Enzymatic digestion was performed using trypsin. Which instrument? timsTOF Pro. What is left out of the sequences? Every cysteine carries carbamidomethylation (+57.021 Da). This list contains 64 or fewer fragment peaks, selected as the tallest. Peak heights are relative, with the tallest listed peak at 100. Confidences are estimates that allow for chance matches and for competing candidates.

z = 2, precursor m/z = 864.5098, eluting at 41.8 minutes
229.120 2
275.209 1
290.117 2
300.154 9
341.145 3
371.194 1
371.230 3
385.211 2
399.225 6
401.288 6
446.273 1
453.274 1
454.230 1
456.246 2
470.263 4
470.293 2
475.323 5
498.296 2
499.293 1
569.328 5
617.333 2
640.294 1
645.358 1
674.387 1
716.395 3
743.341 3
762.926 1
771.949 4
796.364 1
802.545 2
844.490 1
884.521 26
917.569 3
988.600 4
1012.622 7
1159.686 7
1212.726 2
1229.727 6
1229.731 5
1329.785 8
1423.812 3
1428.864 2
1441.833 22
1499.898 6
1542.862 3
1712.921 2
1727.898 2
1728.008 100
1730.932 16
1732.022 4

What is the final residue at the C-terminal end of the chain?
That is arginine (R).

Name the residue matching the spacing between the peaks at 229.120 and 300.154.
The separation is 71.034, consistent with alanine (A) at residue mass 71.037.

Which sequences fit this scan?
{"LDAVVAFKPLSADIIR": "99%"}

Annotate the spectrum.
- 401.288: y3
- 674.387: y6
- 884.521: y8
- 1012.622: y9
- 1159.686: y10
- 1329.785: y12
- 1428.864: y13
- 1499.898: y14
- 229.120: b2
- 300.154: b3
- 399.225: b4
- 498.296: b5
- 569.328: b6
- 716.395: b7
- 844.490: b8
- 499.293: y4-NH3
- 1212.726: y11-H2O
- 371.230: a4
- 1728.008: parent
- 385.211: internal DAVV